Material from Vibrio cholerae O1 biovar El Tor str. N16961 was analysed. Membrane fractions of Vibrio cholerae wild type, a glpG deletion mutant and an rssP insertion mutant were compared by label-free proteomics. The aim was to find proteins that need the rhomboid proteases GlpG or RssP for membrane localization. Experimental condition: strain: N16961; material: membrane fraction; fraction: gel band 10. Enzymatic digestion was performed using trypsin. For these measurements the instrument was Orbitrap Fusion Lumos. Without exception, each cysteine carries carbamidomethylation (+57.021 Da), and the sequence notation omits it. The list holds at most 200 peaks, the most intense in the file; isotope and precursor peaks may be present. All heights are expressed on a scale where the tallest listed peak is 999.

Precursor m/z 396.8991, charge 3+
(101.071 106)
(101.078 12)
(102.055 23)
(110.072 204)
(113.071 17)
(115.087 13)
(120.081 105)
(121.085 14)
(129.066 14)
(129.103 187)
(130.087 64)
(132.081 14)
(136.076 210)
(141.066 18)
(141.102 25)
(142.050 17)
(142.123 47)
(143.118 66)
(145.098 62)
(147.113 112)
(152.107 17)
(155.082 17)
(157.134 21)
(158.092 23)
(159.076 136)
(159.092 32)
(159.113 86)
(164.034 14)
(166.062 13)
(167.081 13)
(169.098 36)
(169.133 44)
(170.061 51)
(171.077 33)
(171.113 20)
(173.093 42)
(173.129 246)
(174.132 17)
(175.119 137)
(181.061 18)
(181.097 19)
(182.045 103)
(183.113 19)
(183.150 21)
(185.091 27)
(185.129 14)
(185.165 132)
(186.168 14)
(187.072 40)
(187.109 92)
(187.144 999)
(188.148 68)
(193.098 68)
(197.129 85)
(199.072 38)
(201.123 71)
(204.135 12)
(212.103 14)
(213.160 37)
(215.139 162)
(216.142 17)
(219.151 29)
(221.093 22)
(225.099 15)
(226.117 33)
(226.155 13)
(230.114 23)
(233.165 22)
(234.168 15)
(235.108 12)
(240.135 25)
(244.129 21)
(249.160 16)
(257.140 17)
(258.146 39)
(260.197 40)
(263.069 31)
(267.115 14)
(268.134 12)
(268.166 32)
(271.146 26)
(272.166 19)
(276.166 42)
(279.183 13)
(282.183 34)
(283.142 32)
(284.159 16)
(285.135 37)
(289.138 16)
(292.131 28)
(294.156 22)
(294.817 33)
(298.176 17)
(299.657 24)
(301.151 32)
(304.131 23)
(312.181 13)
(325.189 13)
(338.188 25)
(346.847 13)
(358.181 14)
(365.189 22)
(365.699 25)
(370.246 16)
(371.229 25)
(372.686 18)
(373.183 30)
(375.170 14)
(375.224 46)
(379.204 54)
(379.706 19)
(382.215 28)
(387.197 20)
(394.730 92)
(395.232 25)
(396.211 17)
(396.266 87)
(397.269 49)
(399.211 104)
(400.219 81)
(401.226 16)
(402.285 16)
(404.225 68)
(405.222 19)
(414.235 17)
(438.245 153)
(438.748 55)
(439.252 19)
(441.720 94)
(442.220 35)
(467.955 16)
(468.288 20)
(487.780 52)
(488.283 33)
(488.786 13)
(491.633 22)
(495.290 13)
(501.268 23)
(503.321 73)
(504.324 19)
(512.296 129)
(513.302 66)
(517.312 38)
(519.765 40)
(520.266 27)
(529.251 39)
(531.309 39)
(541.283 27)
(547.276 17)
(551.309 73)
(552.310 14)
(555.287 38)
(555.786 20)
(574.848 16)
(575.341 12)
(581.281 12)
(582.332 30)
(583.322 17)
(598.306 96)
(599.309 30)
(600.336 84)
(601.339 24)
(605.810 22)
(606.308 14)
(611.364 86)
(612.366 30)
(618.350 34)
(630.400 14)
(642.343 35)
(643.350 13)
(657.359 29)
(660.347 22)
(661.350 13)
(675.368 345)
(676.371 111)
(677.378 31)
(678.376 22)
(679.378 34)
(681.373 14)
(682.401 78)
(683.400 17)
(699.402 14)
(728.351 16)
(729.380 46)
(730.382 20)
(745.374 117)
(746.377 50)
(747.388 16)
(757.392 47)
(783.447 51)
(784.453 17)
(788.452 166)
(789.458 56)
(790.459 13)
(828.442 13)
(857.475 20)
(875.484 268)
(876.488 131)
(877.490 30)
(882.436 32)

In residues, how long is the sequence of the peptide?
11 residues.

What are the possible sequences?
- TLVSLGDKVEK (confident, 99%)

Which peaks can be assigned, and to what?
E immonium (102.06); y1-H2O (129.10); y1-NH3 (130.09); y1 (147.11); a2 (187.14); a2 M+1 (188.15); b2-H2O (197.13); b2 (215.14); b2 M+1 (216.14); y2-H2O (258.15); int. GDK (301.15); y6 2+ (338.19); y3 (375.22); y7 2+ (394.73); y7 2+ M+1 (395.23); int. GDKV (400.22); int. GDKV M+1 (401.23); int. LGDK (414.24); y8 2+ (438.25); y8 2+ M+1 (438.75); y8 2+ M+2 (439.25); y9 2+ (487.78); y9 2+ M+1 (488.28); y9 2+ M+2 (488.79); y4 (503.32); y4 M+1 (504.32); y5-H2O (600.34); y5-H2O M+1 (601.34); y5 (618.35); y6-H2O (657.36); y6 (675.37); y6 M+1 (676.37); y6 M+2 (677.38); y6 M+3 (678.38); y7 (788.45); y7 M+1 (789.46); y7 M+2 (790.46); y8-H2O (857.48); y8 (875.48); y8 M+1 (876.49); y8 M+2 (877.49)
Probably mixed in: DM(+15.99)LTAGVHFGHQTR (4+), giving y1 (175.12); b2 (263.07); y2 (276.17); y3 (404.23); y4 (541.28); y5 (598.31); y6 (745.37); y7 (882.44)